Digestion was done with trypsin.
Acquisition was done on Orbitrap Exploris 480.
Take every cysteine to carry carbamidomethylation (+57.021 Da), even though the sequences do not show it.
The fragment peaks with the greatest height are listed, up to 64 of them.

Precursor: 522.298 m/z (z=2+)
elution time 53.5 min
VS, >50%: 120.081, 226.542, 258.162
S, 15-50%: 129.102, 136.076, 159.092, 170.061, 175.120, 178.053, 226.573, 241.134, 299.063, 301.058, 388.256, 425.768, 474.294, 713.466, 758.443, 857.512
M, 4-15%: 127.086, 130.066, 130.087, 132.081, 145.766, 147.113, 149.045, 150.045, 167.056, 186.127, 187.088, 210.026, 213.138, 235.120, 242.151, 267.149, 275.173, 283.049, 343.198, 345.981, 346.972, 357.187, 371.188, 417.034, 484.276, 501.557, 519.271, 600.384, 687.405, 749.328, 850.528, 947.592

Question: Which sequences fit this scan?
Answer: WVAEGILQK, 0.99

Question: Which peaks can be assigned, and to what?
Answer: y1-18 = 129.10, y1-17 = 130.09, y1 = 147.11, W immonium = 159.09, a2 = 258.16, y2 = 275.17, y3 = 388.26, y6 = 687.41, y7 = 758.44, y8 = 857.51

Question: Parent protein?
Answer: Carrier domain-containing protein (FOMPIDRAFT_1169721, S8F6C6, Fomitopsis schrenkii), residues 881 to 889.

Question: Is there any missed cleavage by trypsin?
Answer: None were missed.